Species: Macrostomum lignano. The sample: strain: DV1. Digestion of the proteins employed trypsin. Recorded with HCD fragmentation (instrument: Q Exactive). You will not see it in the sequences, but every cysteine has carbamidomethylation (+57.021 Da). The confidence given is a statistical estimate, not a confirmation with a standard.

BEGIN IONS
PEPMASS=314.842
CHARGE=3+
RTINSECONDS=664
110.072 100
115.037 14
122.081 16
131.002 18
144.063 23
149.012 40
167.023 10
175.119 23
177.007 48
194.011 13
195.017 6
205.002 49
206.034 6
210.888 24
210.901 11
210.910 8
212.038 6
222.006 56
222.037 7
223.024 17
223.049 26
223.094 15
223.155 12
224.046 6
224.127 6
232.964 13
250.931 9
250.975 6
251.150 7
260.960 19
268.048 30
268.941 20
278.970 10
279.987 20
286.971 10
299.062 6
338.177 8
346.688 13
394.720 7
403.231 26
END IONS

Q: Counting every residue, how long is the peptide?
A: The peptide is 7 residues long.

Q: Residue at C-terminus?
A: R (arginine).

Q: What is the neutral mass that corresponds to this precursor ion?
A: A neutral mass of 941.504 Da follows from (m/z − 1.00728) × 3.

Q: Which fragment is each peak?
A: 175.119 -> y1 +R; 346.688 -> y5++; 403.231 -> y6++ +L; 251.150 -> b2 +HL; 394.720 -> y6-NH3++; 223.155 -> a2; 110.072 -> immonium H

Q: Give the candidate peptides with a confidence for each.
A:
- HLSHHRR [95%]

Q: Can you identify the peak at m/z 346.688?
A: The identity of the m/z 346.688 peak is y5++: the last 5 residues (SHHRR), charge 2+.

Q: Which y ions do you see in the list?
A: y1, y5 and y6.

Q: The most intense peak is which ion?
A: The peak at m/z 110.072 is the ion immonium H, which here means the immonium ion of histidine.

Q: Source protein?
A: Thioredoxin domain-containing protein (A0A1I8FUX5), residues 273 to 279; number of other genes with the same peptide: 5.